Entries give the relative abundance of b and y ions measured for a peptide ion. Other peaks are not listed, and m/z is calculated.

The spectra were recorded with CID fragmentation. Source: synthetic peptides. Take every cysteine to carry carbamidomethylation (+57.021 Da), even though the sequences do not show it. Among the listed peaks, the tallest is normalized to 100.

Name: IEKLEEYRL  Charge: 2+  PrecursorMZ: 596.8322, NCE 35
242.660, 1 b4(2+)
243.134, 6 b2
288.203, 3 y2
371.229, 9 b3
451.266, 30 y3
475.769, 100 y7(2+)
484.313, 25 b4
531.285, 35 b8(2+)
540.290, 37 y8(2+)
580.309, 19 y4
613.356, 6 b5
709.352, 58 y5
742.398, 14 b6
822.436, 59 y6
905.461, 2 b7
950.531, 19 y7
1079.573, 2 y8

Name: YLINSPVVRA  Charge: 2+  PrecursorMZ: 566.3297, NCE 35
246.156, 30 y2
271.176, 2 y5(2+)
277.155, 89 b2
345.224, 24 y3
390.239, 29 b3
428.256, 21 y8(2+)
444.293, 6 y4
484.798, 7 y9(2+)
504.282, 24 b4
521.806, 72 b9(2+)
541.346, 54 y5
591.314, 11 b5
628.378, 52 y6
742.421, 100 y7
787.435, 3 b7
855.505, 98 y8
886.503, 20 b8
968.589, 2 y9

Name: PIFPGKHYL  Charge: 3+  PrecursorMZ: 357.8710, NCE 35
132.102, 18 y1
211.144, 56 b2
216.616, 3 y3(2+)
280.663, 2 y4(2+)
295.165, 33 y2
309.174, 4 y5(2+)
320.694, 20 b6(2+)
358.213, 2 b3
389.224, 36 b7(2+)
431.235, 97 y7(2+)
432.224, 54 y3
455.265, 2 b4
470.756, 100 b8(2+)
487.777, 42 y8(2+)
512.287, 6 b5
560.319, 4 y4
617.341, 9 y5
640.382, 7 b6
714.393, 27 y6

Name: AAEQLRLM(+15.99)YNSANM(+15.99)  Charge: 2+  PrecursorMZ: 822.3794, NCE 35
280.096, 23 y2
351.133, 8 y3
400.183, 2 b4
438.165, 22 y4
465.247, 2 b8(2+)
513.267, 8 b5
546.779, 9 b9(2+)
552.208, 24 y5
566.250, 1 y9(2+)
603.800, 11 b10(2+)
622.792, 2 y10(2+)
647.316, 8 b11(2+)
669.368, 43 b6
682.835, 14 b12(2+)
686.821, 9 y11(2+)
715.272, 58 y6
739.856, 60 b13(2+)
751.342, 14 y12(2+)
782.452, 59 b7
786.861, 6 y13(2+)
862.307, 24 y7
929.487, 100 b8
975.391, 25 y8
1092.551, 62 b9
1131.492, 25 y9
1206.594, 61 b10
1244.576, 6 y10
1293.626, 25 b11
1364.663, 67 b12
1372.635, 1 y11
1478.706, 13 b13

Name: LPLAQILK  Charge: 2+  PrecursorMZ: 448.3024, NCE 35
147.113, 2 y1
211.144, 8 b2
260.197, 2 y2
324.228, 2 b3
343.234, 3 y6(2+)
373.281, 2 y3
391.760, 100 y7(2+)
395.265, 1 b4
501.340, 3 y4
523.324, 10 b5
572.377, 12 y5
636.408, 5 b6
685.461, 24 y6
749.492, 4 b7
782.513, 11 y7